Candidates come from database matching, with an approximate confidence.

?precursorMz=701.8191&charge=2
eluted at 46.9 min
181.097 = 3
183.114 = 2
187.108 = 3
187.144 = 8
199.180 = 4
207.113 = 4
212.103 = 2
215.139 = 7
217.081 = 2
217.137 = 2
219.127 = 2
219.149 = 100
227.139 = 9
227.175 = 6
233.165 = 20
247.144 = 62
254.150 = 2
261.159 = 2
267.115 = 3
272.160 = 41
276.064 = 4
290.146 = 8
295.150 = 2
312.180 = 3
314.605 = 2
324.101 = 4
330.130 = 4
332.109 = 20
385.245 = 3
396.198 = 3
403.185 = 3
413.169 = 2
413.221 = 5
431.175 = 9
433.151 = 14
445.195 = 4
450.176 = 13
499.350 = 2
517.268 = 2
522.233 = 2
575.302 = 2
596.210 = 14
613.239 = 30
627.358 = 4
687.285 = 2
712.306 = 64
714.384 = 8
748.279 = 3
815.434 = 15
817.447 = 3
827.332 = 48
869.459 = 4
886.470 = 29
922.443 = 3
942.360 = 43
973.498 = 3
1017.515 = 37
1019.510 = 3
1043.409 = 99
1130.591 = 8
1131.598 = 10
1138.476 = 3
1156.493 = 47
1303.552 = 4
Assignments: 290.146 y2 +DR, 450.176 y3 +C(+57.02), 613.239 y4 +Y, 712.306 y5 +V, 827.332 y6 +D, 942.360 y7 +D, 1043.409 y8 +T, 1156.493 y9 +I, 1303.552 y10 +F, 247.144 b2 +VF, 433.151 y3-NH3, 596.210 y4-NH3, 1138.476 y9-H2O, 219.149 a2, 187.144 int. IT-CO, 215.139 int. IT, 217.081 int. TD, 233.165 int. FI-CO, 261.159 int. FI, 276.064 int. C(+57.02)D, 324.101 int. YC(+57.02), 330.130 int. DDV, 332.109 int. TDD, 431.175 int. TDDV, 445.195 int. ITDD
Sequences that fit: {"VFITDDVYC(+57.02)DR": 0.99}
Modifications: carbamidomethylation on C9; Backbone bonds with an ion: 9 of 10; Taxon: Leishmania mexicana; Precursor neutral mass: 1401.624 Da
Further peaks fit a co-eluting peptide: SALLMATSTLTHR (2+, m/z 701.38): 272.160 b3, 312.180 y2, 385.245 b4, 413.221 y3, 627.358 y5, 714.384 y6, 815.434 y7, 886.470 y8, 1017.515 y9, 1130.591 y10

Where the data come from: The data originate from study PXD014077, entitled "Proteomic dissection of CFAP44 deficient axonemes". In terms of species, the sample is from Leishmania mexicana MHOM/GT/2001/U1103. The sample: strain: MHOM/GT/2001/U1103 Cas9 T7; material: flagellar skeletons (axonemes) of promastigotes; genotype: parental (Cas9 T7); extract: detergent- and salt-insoluble flagellar skeleton fraction. The enzyme used for digestion was trypsin. Spectra were acquired by HCD fragmentation; the instrument was Q Exactive.